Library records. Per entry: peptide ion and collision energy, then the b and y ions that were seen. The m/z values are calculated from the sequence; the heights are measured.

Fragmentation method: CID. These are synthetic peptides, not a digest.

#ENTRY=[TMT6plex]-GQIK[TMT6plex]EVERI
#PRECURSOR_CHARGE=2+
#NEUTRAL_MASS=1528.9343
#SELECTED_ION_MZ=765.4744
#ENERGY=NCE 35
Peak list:
287.192 (4) b1
288.203 (15) y2
415.250 (15) b2
443.300 (1) b4++
507.821 (11) b5++
516.314 (24) y4
528.334 (8) b3
557.355 (13) b6++
558.353 (1) y7++
621.877 (34) b7++
645.357 (6) y5
699.927 (100) b8++
885.592 (12) b4
1002.615 (10) y6
1014.635 (35) b5
1113.703 (4) b6
1115.699 (8) y7
1242.746 (35) b7
1243.757 (20) y8

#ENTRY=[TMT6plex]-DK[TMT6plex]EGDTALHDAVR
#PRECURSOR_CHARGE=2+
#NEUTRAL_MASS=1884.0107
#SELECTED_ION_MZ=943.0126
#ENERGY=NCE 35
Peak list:
345.224 (23) y3
460.251 (1) y4
552.800 (1) b6++
588.319 (1) b7++
597.310 (4) y5
644.861 (1) b8++
702.455 (3) b2
710.394 (3) y6
713.391 (2) b9++
770.904 (100) b10++
781.432 (5) y7
806.423 (10) b11++
831.498 (12) b3
855.957 (16) b12++
882.479 (59) y8
888.519 (4) b4
997.506 (2) y9
1003.546 (51) b5
1054.528 (11) y10
1104.594 (1) b6
1175.631 (3) b7
1183.570 (4) y11
1288.715 (5) b8
1425.774 (3) b9
1540.828 (37) y12
1611.838 (2) b11
1710.906 (6) b12

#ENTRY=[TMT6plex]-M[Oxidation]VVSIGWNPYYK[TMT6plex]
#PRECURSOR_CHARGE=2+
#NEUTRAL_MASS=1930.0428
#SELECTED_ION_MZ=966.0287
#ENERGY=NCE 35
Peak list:
376.276 (25) y1
377.206 (12) b1
539.339 (25) y2
575.342 (25) b3
662.374 (12) b4
775.459 (25) b5
799.455 (100) y4
832.480 (12) b6
913.498 (50) y5
1018.559 (12) b7
1099.577 (25) y6
1132.602 (38) b8
1156.599 (88) y7
1269.683 (12) y8
1356.715 (50) y9
1455.783 (25) y10
1555.782 (25) b11

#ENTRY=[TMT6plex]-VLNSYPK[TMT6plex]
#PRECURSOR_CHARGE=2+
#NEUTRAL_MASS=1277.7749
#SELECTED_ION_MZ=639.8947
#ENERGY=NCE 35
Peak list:
329.239 (41) b1
376.276 (23) y1
442.323 (24) b2
473.328 (100) y2
556.366 (29) b3
643.398 (11) b4
723.424 (22) y4
806.461 (45) b5
837.467 (33) y5
903.514 (2) b6
950.551 (51) y6

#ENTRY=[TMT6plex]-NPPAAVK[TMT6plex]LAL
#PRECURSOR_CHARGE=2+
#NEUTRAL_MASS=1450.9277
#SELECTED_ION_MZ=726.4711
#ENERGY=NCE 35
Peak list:
316.223 (13) y3
344.213 (59) b1
441.266 (8) b2
506.342 (3) y8++
554.868 (67) y9++
568.863 (23) b7++
609.356 (3) b4
625.405 (48) b8++
660.924 (44) b9++
673.481 (10) y4
680.393 (6) b5
772.549 (6) y5
779.461 (5) b6
843.586 (7) y6
914.624 (5) y7
1011.676 (16) y8
1108.729 (100) y9

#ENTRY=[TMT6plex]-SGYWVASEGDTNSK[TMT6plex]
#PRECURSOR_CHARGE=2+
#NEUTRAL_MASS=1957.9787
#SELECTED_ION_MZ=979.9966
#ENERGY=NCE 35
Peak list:
317.202 (4) b1
374.224 (9) b2
376.276 (11) y1
463.308 (13) y2
537.287 (38) b3
577.351 (9) y3
678.398 (100) y4
723.366 (71) b4
793.425 (10) y5
821.899 (5) y13++
822.435 (79) b5
850.447 (57) y6
893.472 (56) b6
1066.521 (59) y8
1109.547 (33) b8
1137.558 (88) y9
1166.568 (7) b9
1236.627 (39) y10
1281.595 (76) b10
1382.643 (4) b11
1422.706 (25) y11
1496.686 (6) b12
1583.718 (5) b13
1585.770 (4) y12
1642.791 (7) y13

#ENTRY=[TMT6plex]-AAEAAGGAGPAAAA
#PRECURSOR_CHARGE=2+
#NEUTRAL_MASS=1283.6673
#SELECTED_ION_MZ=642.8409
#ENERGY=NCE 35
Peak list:
400.219 (21) y5
457.241 (50) y6
501.287 (21) b3
528.278 (93) y7
572.324 (100) b4
585.299 (21) y8
700.383 (21) b6
713.358 (14) y10
757.404 (14) b7
784.395 (7) y11
828.441 (86) b8
885.463 (57) b9
1053.553 (21) b11

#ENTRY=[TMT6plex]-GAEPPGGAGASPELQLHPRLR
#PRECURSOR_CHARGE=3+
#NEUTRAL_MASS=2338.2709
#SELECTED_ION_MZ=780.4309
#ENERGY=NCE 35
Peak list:
287.192 (3) b1
288.203 (1) y2
339.712 (2) y5++
358.229 (7) b2
396.254 (1) y6++
460.283 (3) y7++
487.271 (39) b3
516.825 (16) y8++
541.357 (8) y4
581.346 (1) y9++
584.324 (4) b4
629.873 (8) y10++
673.389 (2) y11++
678.416 (3) y5
708.907 (2) y12++
737.418 (3) y13++
738.398 (4) b6
791.500 (2) y6
795.420 (3) b7
801.447 (2) y15++
829.958 (6) y16++
866.457 (3) b8
878.484 (6) y17++
899.968 (6) b17++
919.558 (9) y7
923.478 (2) b9
927.011 (100) y18++
991.532 (3) y19++
994.516 (6) b10
1027.051 (8) y20++
1032.642 (1) y8
1081.548 (12) b11
1083.087 (15) b20++
1258.738 (2) y10
1307.643 (4) b13
1548.786 (2) b15
1661.870 (3) b16

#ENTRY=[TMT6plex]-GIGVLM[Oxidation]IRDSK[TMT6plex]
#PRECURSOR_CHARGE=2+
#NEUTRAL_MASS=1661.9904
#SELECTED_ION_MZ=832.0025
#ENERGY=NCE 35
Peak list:
287.192 (2) b1
376.276 (9) y1
400.276 (9) b2
457.297 (4) b3
463.308 (100) y2
554.323 (1) y7++
556.366 (12) b4
578.335 (11) y3
600.852 (20) b9++
632.368 (2) y9++
644.368 (3) b10++
669.450 (5) b5
688.910 (1) y10++
734.436 (5) y4
816.485 (9) b6
847.520 (4) y5
929.569 (4) b7
994.555 (4) y6
1085.670 (5) b8
1107.639 (7) y7
1200.697 (56) b9
1263.729 (6) y9
1287.729 (3) b10
1376.813 (2) y10

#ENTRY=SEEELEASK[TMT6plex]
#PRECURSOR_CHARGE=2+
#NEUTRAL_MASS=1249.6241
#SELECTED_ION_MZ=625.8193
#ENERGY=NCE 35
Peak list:
217.082 (3) b2
346.124 (5) b3
376.276 (67) y1
388.739 (1) y5++
463.308 (100) y2
475.167 (13) b4
517.782 (9) y7++
534.345 (89) y3
582.303 (2) y8++
588.251 (30) b5
663.387 (67) y4
717.294 (40) b6
776.472 (19) y5
788.331 (49) b7
875.363 (35) b8
905.514 (6) y6
1034.557 (1) y7